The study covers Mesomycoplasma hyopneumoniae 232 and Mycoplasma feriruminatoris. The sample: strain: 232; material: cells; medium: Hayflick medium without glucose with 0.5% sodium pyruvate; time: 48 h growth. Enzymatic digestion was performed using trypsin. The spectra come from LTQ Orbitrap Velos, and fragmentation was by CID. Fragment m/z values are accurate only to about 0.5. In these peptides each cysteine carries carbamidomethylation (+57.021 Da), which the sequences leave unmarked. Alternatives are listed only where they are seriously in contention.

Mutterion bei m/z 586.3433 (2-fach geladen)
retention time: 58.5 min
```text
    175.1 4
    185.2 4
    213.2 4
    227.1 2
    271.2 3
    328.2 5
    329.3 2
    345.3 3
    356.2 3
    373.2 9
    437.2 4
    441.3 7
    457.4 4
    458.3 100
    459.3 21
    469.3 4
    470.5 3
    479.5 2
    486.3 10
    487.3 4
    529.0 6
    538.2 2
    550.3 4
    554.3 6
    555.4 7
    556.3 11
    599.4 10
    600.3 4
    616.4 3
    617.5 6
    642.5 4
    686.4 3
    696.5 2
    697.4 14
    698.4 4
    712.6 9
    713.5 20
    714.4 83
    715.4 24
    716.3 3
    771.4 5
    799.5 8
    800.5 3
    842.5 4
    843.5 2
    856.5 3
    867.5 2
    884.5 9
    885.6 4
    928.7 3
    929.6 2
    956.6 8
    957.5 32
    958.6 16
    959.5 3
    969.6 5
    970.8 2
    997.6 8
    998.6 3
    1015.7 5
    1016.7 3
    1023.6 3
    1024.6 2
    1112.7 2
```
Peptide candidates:
1. RSELIN(+0.98)GLIR: secure, 99%
Modified residues: deamidation on N6; Theoretical neutral mass: 1170.6721 Da; Intensity explained: 69%; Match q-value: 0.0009; Observed mass: 1170.672 Da
Annotation: 175.1 y1 | 227.1 b2-NH3 | 271.2 y2-NH3 | 345.3 a3 | 356.2 b3-NH3 | 373.2 b3 | 441.3 y4-NH3 | 458.3 y4 | 459.3 y4 13C | 469.3 b4-NH3 | 486.3 b4 | 487.3 b4 13C | 555.4 y5-H2O | 556.3 y5-NH3 | 599.4 b5 | 600.3 b5 13C | 696.5 b6-H2O | 697.4 b6-NH3 | 698.4 b6-NH3 13C | 714.4 b6 | 715.4 b6 13C | 771.4 b7 | 799.5 y7 | 800.5 y7 13C | 856.5 a8 | 867.5 b8-NH3 | 884.5 b8 | 885.6 b8 13C | 928.7 y8 | 929.6 y8 13C | 997.6 b9 | 1015.7 y9 | 1016.7 y9 13C